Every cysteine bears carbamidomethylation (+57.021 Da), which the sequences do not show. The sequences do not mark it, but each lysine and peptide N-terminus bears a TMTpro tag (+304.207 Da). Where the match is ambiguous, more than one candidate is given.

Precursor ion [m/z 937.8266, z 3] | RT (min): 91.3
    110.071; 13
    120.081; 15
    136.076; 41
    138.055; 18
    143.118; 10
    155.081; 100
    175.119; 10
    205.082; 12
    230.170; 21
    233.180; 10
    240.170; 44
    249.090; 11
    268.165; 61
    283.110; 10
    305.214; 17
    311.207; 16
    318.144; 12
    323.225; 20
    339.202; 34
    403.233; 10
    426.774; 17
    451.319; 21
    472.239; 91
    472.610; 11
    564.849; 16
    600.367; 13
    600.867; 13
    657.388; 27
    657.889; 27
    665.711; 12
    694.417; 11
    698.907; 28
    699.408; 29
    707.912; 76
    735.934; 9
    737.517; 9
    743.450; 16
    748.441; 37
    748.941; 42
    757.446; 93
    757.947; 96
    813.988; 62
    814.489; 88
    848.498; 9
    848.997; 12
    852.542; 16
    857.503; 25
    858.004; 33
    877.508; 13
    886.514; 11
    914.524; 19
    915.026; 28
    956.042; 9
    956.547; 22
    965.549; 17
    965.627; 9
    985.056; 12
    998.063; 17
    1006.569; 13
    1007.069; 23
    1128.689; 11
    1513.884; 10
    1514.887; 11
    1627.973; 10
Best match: KDLYANTVLSGGTTM(+15.99)YPGIAD, probability 95%
Molecular formula: C112[13C]14H201N25[15N]4O40S; Calculated monoisotopic mass: 2810.4657 Da; Error: -2.8 ppm; Matched intensity: 78%; Backbone bonds with an ion: 13 of 20; Precursor neutral mass: 2810.458 Da; Specificity: one end was not made by the enzyme
Fragment ions: 136.08 (imm(Y)) | 155.08 (int(PG)) | 205.08 (y2) | 249.09 (int(TM(+15.99))) | 268.17 (int(PGI)) | 305.21 (cleaved tag) | 318.14 (int(YPG)) | 339.20 (int(PGIA)) | 426.77 (b2++) | 472.24 (y5) | 564.85 (b4++) | 600.37 (b5++) | 600.87 (b5++ isotope) | 657.39 (b6++) | 657.89 (b6++ isotope) | 698.91 (b7-H2O++) | 699.41 (b7-H2O++ isotope) | 707.91 (b7++) | 737.52 (b1) | 748.44 (b8-H2O++) | 748.94 (b8-H2O++ isotope) | 757.45 (b8++) | 757.95 (b8++ isotope) | 813.99 (b9++) | 814.49 (b9++ isotope) | 848.50 (b10-H2O++) | 849.00 (b10-NH3++) | 852.54 (b2) | 857.50 (b10++) | 858.00 (b10++ isotope) | 877.51 (b11-NH3++) | 914.52 (b12++) | 915.03 (b12++ isotope) | 956.04 (b13-H2O++) | 965.63 (b3) | 1006.57 (b14-H2O++) | 1007.07 (b14-NH3++) | 1128.69 (b4) | 1513.88 (b8) | 1514.89 (b8 isotope)

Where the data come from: This one is from Homo sapiens. enzyme=trypsin. Instrument: Orbitrap Exploris 480, HCD.